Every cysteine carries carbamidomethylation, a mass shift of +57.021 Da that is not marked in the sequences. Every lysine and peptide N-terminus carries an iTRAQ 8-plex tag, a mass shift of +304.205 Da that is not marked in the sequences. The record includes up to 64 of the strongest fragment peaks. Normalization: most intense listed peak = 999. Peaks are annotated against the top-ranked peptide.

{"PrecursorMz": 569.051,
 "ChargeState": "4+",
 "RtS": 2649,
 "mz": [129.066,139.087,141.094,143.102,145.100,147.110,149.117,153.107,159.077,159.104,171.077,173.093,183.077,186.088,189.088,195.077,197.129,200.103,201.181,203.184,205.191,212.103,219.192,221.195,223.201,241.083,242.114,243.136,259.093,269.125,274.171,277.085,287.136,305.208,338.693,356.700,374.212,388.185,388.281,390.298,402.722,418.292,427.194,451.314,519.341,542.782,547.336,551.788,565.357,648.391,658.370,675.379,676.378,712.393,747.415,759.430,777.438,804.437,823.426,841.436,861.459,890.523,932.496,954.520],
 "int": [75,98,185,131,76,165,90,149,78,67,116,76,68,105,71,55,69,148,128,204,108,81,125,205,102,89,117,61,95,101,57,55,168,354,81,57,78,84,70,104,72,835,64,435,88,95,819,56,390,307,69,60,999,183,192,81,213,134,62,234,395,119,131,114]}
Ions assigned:
internal AG	129.066
internal SA	159.077
internal TS-H2O	171.077
internal AT	173.093
internal AGG	186.088
internal TS	189.088
internal AQ	200.103
internal EE-H2O	241.083
internal EE	259.093
internal SAQ-H2O	269.125
internal EM[+15.9949]	277.085
internal SAQ	287.136
y3^2	356.700
a1	390.298
b1	418.292
y1	451.314
a2	519.341
b2	547.336
y2	565.357
y3-CH4SO	648.391
b3-H2O	658.370
b3	676.378
y3	712.393
b4	747.415
y4-CH4SO	777.438
b5	804.437
y4-H2O	823.426
y4	841.436
b6	861.459
y5-CH4SO	890.523
b7	932.496
y5	954.520
ID: LEEAGGATSAQIEM[+15.9949]NK
Certainty: 99%
Alternatives: none close
Molecular formula: C81[13C]14H161N25[15N]2O34S
Monoisotopic mass: 2272.1830 Da
Matched intensity: 67%
Neutral mass: 2272.175 Da
Order taken from the database: T8-Q11

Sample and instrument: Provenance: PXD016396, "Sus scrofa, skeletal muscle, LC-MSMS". Material from Sus scrofa domesticus was analysed. The sample: run type: fraction series; strain: Duroc x Landrace x Large White crossbred; material: longissimus dorsi skeletal muscle; multiplexed diets: control (1.31% lysine), lysine deficiency (0.83% lysine), lysine rescue, pooled reference; fraction: 8. The proteins had been digested by trypsin. Note that the data were acquired on Orbitrap Fusion with HCD fragmentation.